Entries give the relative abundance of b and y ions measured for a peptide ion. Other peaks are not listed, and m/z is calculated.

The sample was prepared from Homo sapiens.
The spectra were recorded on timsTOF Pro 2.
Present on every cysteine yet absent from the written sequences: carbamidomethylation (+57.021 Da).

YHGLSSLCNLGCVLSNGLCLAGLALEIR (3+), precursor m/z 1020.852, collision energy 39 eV
1599.89[62][y(15)] 1574.75[35][b(14)] 1486.80[32][y(14)] 1443.72[31][b(27)++] 1399.77[51][y(13)]
1380.71[35][y(26)++] 1285.73[14][y(12)] 1266.11[68][b(24)++] 1228.71[56][y(11)] 1145.54[62][b(21)++]
1145.54[55][b(10)] 1115.62[66][y(10)] 1110.02[100][b(20)++] 1053.48[32][b(19)++] 1032.46[35][b(9)]
973.47[28][b(18)++] 955.59[52][y(9)] 930.00[48][y(17)++] 918.41[66][b(8)] 842.51[46][y(8)]
831.39[18][b(15)++] 800.45[14][y(15)++] 771.47[83][y(7)] 758.38[70][b(7)] 743.91[69][y(14)++]
714.45[15][y(6)] 700.39[59][y(13)++] 681.80[14][b(12)++] 645.30[18][b(6)] 601.37[58][y(5)]
573.27[15][b(10)++] 558.32[69][y(10)++] 530.33[51][y(4)] 421.76[76][y(8)++] 417.25[32][y(3)]
288.20[14][y(2)]

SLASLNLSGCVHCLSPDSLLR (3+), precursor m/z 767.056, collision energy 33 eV
1197.60[32][y(10)] 1050.02[43][y(19)++] 1014.50[50][y(18)++] 970.99[59][y(17)++] 914.45[44][y(16)++]
900.51[62][y(8)] 857.42[56][y(15)++] 800.88[66][y(14)++] 787.43[12][y(7)] 786.44[31][b(8)]
757.37[43][y(13)++] 728.86[51][y(12)++] 700.40[41][y(6)] 699.40[70][b(7)] 599.31[35][y(10)++]
586.32[100][b(6)] 488.32[12][y(4)] 472.28[14][b(5)] 359.19[31][b(4)] 272.16[41][b(3)]
201.12[74][b(2)]

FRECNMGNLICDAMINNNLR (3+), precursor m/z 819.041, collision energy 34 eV
1560.76[10][y(13)] 1510.62[10][b(12)] 1333.64[65][y(11)] 1235.57[53][b(10)] 1220.55[90][y(10)]
1154.52[11][y(19)++] 1141.00[55][b(19)++] 1122.48[94][b(9)] 1084.46[12][b(18)++] 1060.52[11][y(9)]
1027.44[23][b(17)++] 1009.40[38][b(8)] 945.49[47][y(8)] 895.35[31][b(7)] 874.46[51][y(7)]
856.85[20][b(14)++] 838.33[43][b(6)] 791.33[53][b(13)++] 755.82[55][b(12)++] 743.42[79][y(6)]
707.29[79][b(5)] 698.30[48][b(11)++] 667.32[23][y(11)++] 630.33[95][y(5)] 618.29[37][b(10)++]
610.78[79][y(10)++] 593.25[24][b(4)] 561.74[100][b(9)++] 516.29[48][y(4)] 505.20[61][b(8)++]
448.18[54][b(7)++] 437.73[41][y(7)++] 402.25[35][y(3)] 304.18[40][b(2)] 288.20[11][y(2)]

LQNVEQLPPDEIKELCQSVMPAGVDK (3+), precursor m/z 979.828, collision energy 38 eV
1348.67[14][y(24)++] 1242.11[34][y(22)++] 1057.02[100][y(19)++] 825.45[32][b(7)] 717.36[26][y(7)]
717.34[58][y(13)++] 586.32[11][y(6)] 455.26[55][b(4)]

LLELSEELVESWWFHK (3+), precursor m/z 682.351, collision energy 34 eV
1360.67[16][y(10)] 1118.54[61][y(8)] 1019.47[55][y(7)] 890.43[80][y(6)] 803.40[100][y(5)]
788.88[98][y(12)++] 617.32[72][y(4)] 510.24[88][y(7)++] 431.24[39][y(3)] 356.22[100][b(3)]